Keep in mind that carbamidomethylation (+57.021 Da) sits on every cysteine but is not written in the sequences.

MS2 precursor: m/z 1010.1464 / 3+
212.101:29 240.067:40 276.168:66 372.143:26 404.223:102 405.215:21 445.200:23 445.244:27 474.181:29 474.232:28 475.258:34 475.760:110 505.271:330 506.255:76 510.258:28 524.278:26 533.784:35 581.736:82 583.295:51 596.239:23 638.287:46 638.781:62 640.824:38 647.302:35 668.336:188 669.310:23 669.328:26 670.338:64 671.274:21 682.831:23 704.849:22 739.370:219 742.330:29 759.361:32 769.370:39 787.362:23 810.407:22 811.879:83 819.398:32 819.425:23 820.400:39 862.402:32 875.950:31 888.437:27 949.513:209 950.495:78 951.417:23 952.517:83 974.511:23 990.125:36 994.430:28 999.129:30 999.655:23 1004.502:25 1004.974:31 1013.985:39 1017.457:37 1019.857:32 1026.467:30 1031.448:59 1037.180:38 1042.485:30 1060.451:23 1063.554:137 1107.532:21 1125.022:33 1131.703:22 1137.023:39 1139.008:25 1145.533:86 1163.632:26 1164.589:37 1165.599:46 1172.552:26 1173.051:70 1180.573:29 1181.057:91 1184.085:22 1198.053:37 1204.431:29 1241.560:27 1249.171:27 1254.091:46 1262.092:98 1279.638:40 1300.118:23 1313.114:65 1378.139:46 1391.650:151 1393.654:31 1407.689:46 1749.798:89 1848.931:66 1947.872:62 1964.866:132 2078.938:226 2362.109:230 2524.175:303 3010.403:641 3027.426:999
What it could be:
  DANGHYYGISTIVTQEN(+0.98)TNPLAYTQTR (prob. 55%)
  DANGHYYGISTIVTQ(+0.98)ENTNPLAYTQTR (prob. 15%)
  DANGHYYGISTIVTQENTNPLAYTQTR as its M+1 isotope (prob. 5%)
Measured neutral mass: 3027.417 Da
Ions assigned for the first candidate: y2 276.168, y3 404.223, y4 505.271, y5 668.336, y6 739.370, y8 949.513, y8^2 475.258, y9 1063.554, y10 1164.589, y11 1279.638, y12^2 704.849, y14^2 819.398, b13 1391.650, b16 1749.798, b21^2 1145.533, b22^2 1181.057, b23 2524.175, b24^2 1313.114, b10-18 1060.451, b11-17^2 581.736, b12-17^2 638.287, b18-18 1947.872, b19-18^2 1031.448, b21-17^2 1137.023, b22-17^2 1172.552, b23-17^2 1254.091, int PLAY 445.244, int TQEN(+0.98) 474.181, y10 isotope 1165.599, b22-17^2 isotope 1173.051

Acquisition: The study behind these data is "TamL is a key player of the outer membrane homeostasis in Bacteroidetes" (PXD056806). The sample analysed here came from Flavobacterium johnsoniae. Recorded for this sample: medium: CYE medium. Proteins were proteolysed with trypsin. Instrument | timsTOF Pro.